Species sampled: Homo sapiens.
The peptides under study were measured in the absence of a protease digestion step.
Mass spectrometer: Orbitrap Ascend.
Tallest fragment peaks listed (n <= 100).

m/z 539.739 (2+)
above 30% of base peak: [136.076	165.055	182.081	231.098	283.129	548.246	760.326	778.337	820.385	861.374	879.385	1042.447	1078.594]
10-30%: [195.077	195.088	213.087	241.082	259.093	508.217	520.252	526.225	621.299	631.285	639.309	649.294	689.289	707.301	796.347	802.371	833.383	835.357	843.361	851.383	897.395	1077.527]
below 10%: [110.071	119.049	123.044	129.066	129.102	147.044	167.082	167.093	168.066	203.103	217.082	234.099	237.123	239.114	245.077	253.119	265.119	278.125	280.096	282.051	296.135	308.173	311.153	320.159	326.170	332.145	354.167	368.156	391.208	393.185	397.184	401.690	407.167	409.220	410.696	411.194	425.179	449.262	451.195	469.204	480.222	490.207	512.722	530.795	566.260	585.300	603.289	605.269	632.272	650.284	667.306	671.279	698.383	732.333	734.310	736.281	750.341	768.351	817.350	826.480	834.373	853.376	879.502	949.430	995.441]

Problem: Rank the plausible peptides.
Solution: EELGHTETY 0.99

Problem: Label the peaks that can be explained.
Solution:
| m/z | ion |
|---|---|
| 182.08 | y(1) |
| 283.13 | y(2) |
| 650.28 | y(5) |
| 707.30 | y(6) |
| 820.39 | y(7) |
| 410.70 | y(7)(2+) |
| 949.43 | y(8) |
| 259.09 | b(2) |
| 566.26 | b(5) |
| 667.31 | b(6) |
| 796.35 | b(7) |
| 897.40 | b(8) |
| 265.12 | y(2)-H2O |
| 632.27 | y(5)-H2O |
| 689.29 | y(6)-H2O |
| 802.37 | y(7)-H2O |
| 401.69 | y(7)-H2O(2+) |
| 241.08 | b(2)-H2O |
| 354.17 | b(3)-H2O |
| 548.25 | b(5)-H2O |
| 649.29 | b(6)-H2O |
| 778.34 | b(7)-H2O |
| 879.39 | b(8)-H2O |
| 231.10 | a(2) |
| 639.31 | a(6) |
| 768.35 | a(7) |
| 167.09 | int. GH-CO |
| 195.09 | int. GH |
| 239.11 | int. HT |
| 278.13 | int. GHT-H2O |
| 296.14 | int. GHT |
| 308.17 | int. LGH |
| 332.15 | int. TET |
| 368.16 | int. HTE |
| 409.22 | int. LGHT |
| 425.18 | int. GHTE |
| 469.20 | int. HTET |
| 110.07 | imm(H) |
| 136.08 | imm(Y) |

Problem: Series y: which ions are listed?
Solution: y1, y2, y5, y6, y7 and y8.

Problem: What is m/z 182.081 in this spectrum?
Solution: What appears at m/z 182.081 is y(1), namely the last residue (Y), charge 1+.

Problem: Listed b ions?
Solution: b2, b5, b6, b7 and b8.